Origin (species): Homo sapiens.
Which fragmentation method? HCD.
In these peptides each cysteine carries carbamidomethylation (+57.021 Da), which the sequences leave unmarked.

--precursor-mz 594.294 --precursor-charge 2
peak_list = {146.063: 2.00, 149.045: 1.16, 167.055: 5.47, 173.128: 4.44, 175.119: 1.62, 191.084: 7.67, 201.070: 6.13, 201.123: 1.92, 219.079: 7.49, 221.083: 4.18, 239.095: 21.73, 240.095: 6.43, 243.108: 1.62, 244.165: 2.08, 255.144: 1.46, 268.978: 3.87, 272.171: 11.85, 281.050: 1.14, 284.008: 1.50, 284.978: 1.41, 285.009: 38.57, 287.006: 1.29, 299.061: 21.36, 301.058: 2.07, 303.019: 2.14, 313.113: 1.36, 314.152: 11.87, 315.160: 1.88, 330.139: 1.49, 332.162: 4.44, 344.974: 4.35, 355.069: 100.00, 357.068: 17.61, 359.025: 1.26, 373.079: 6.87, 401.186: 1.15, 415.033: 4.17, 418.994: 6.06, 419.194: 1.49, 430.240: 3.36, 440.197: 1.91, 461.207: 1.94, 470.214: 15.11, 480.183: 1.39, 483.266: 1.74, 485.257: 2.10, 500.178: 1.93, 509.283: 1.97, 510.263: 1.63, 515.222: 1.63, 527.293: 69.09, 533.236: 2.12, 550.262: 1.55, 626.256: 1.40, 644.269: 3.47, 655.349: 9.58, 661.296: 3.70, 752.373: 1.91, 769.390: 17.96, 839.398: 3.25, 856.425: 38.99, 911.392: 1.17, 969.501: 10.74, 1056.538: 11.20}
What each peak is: 173.13 int SL-CO; 175.12 y1; 191.08 a2; 201.07 b2-H2O; 201.12 int SL; 219.08 b2; 243.11 int NQ; 255.14 y2-NH3; 272.17 y2; 314.15 b3-H2O; 330.14 int SNQ; 332.16 b3; 401.19 b4-H2O; 419.19 b4; 430.24 y4; 485.26 y9++; 509.28 y5-H2O; 510.26 y5-NH3; 515.22 b5-H2O; 527.29 y5; 533.24 b5; 644.27 b6-NH3; 655.35 y6; 661.30 b6; 752.37 y7-NH3; 769.39 y7; 839.40 y8-NH3; 856.43 y8; 969.50 y9; 1056.54 y10
Top candidate: MSLSNQPGTPR (0.99)
PTMs: none | Formula: C48H82N16O17S | Calculated monoisotopic mass: 1186.5765 Da | Intensity explained: 46% | Protein: Single-stranded DNA-binding protein 2 (SSBP2, P81877) | Location: 325-335 | Order not shown by the fragments: G8-T9